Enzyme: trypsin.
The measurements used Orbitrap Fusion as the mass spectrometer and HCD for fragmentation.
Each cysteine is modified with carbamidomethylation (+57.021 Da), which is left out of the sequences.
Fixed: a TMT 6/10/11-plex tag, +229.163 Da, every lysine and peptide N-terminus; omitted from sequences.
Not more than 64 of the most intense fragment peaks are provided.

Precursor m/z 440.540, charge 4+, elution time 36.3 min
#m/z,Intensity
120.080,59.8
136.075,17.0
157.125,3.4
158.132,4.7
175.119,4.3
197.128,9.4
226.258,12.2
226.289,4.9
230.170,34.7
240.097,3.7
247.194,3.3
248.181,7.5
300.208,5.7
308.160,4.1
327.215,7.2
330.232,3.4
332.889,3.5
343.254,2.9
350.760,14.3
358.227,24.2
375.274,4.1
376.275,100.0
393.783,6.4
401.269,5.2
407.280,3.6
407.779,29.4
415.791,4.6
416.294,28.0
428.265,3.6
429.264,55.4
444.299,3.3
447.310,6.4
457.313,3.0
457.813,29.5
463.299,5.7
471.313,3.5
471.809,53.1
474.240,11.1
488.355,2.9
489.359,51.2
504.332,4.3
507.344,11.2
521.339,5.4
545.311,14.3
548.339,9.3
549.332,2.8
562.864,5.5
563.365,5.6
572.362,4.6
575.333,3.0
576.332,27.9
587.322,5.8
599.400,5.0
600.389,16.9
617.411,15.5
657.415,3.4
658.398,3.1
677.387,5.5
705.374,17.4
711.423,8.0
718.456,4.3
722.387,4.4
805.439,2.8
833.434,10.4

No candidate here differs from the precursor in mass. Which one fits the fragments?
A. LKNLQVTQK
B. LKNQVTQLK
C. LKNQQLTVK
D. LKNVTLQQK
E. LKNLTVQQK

Select B (LKNQVTQLK). Matches (b and y ions) = 5 for A, 9 for B, 5 for C, 6 for D and 5 for E.

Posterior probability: 99%
Marked peaks: 376.275: y1; 489.359: y2; 617.411: y3; 718.456: y4; 343.254: b1; 350.760: b2^2+; 407.779: b3^2+; 471.809: b4^2+; 521.339: b5^2+; 600.389: y3-NH3; 463.299: b4-NH3^2+; 562.864: b6-H2O^2+; 563.365: b6-NH3^2+; 230.170: cleaved tag